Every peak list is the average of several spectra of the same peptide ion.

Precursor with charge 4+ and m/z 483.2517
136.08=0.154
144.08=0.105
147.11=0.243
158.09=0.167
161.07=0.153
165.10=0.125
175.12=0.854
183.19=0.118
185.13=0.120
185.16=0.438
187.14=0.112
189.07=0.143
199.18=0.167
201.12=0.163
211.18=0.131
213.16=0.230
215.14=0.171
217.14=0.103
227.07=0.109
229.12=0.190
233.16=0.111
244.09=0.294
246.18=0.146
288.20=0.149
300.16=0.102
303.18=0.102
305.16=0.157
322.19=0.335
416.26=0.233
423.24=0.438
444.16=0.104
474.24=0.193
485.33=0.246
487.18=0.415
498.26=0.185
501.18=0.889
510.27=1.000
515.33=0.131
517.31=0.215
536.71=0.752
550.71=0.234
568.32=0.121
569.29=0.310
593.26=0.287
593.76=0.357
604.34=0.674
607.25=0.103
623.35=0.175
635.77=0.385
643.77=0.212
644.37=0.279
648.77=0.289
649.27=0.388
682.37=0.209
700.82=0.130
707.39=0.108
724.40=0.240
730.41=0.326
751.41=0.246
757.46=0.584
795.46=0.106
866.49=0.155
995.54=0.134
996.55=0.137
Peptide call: FGTRGM(ox)LATDLFSTLQR
P(correct): 90%
PTMs: oxidation on M6
Formula: C84H136N24O26S
Theoretical neutral mass: 1928.9778 Da
Share of listed intensity explained: 18%
Cleavages seen: 6 of 16
From protein: Bifunctional NAD(P)H-hydrate repair enzyme Nnr (nnr, P31806)
Organism: Escherichia coli
Order not fixed by the main ion series: F1-L11
Explained peaks:
175.12: y1
303.18: y2
416.26: y3
517.31: y4
604.34: y5
751.41: y6
158.09: y1-NH3
649.27: b6-NH3

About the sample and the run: Biological source: Escherichia coli. Frag. method: HCD.